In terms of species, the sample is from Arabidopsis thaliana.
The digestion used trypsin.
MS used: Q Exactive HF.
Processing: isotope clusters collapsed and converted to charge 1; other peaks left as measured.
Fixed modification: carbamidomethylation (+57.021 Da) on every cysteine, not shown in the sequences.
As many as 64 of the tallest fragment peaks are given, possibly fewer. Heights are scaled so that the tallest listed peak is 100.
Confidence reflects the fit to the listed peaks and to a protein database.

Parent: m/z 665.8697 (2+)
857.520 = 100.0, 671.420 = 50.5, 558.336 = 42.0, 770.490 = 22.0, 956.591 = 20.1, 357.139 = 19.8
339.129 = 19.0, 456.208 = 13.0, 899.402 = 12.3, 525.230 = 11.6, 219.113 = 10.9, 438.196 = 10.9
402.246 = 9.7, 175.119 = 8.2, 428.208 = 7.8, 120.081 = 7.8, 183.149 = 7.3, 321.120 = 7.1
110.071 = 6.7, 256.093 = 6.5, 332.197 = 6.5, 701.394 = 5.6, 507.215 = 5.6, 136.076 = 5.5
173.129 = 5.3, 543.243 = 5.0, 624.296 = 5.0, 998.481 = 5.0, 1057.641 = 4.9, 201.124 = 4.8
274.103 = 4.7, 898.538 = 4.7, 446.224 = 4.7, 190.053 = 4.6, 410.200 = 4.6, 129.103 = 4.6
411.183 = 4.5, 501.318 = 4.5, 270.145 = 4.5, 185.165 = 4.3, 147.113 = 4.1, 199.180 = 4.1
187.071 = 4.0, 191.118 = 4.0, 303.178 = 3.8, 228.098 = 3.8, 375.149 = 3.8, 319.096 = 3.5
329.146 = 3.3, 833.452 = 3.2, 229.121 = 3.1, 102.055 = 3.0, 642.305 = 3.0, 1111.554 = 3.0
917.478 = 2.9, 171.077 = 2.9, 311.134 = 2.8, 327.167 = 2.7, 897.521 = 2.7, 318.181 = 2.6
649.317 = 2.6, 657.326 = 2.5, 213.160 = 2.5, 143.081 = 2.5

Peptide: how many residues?
13 residues long.

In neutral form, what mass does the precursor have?
First m/z − 1.00728, then × 2: 1329.725 Da.

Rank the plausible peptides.
EGSTVSVIGVVQR, very strong

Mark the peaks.
102.055 [a1], 173.129 [int. TV-28], 175.119 [y1], 185.165 [int. VI-28], 187.071 [b2], 201.124 [int. TV], 213.160 [int. VI], 256.093 [b3-18], 274.103 [b3], 303.178 [y2], 357.139 [b4-18], 375.149 [b4], 402.246 [y3], 456.208 [b5-18], 501.318 [y4], 543.243 [b6-18], 558.336 [y5], 642.305 [b7-18], 671.420 [y6], 770.490 [y7], 857.520 [y8], 956.591 [y9], 1057.641 [y10]

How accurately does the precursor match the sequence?
The m/z should be 665.8699 in theory, so the error is -0.3 ppm.

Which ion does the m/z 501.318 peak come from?
The ion y4 gives the peak at m/z 501.318; it corresponds to the last 4 residues (VVQR), charge 1+.